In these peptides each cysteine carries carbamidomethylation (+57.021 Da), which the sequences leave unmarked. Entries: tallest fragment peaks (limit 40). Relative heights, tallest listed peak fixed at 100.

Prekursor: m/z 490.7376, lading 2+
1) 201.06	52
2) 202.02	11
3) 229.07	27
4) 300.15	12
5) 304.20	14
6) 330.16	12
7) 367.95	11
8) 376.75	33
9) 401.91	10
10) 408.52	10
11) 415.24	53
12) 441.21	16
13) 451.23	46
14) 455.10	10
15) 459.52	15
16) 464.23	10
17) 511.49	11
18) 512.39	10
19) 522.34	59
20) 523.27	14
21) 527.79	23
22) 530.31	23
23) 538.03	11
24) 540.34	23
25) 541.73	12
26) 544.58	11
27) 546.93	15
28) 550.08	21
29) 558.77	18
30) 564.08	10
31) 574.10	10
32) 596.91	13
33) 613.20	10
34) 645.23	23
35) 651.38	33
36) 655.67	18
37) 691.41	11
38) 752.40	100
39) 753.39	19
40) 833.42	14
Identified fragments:
- y_2 +RE, 304.20
- y_3 +F, 451.23
- y_4 +A, 522.34
- y_5 +E, 651.38
- y_6 +T, 752.40
- y_6++, 376.75
- b_2 +DI, 229.07
- b_3 +T, 330.16
- b_5 +EA, 530.31
- b_7 +FR, 833.42
- b_4-H2O, 441.21
- a_2, 201.06
- y_4 13C, 523.27
- y_6 13C, 753.39
Candidates, best first:
1. DITEAFRE, near certain, 99%
Error: -0.4 ppm
Matched intensity: 54%
Bonds covered: 6 of 7
Protein: 6-phosphogluconate dehydrogenase, decarboxylating (SPBC660.16, P78812)
Protein positions: 377-384
Organism: Schizosaccharomyces pombe
Order not shown by the fragments: D1-I2

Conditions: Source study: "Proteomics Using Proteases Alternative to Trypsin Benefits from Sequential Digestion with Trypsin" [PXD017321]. Biological source: Schizosaccharomyces pombe OY26. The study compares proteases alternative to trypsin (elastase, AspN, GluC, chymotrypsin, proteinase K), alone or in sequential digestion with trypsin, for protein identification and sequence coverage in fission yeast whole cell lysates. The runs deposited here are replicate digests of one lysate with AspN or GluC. Sample conditions: strain: oy26; material: whole cell lysate; extract: in-gel digest with AspN. The digesting enzyme was Asp-N. MS/MS on LTQ Orbitrap Elite, fragmentation by CID. Low-resolution MS/MS; allow 0.5 m/z on fragment masses.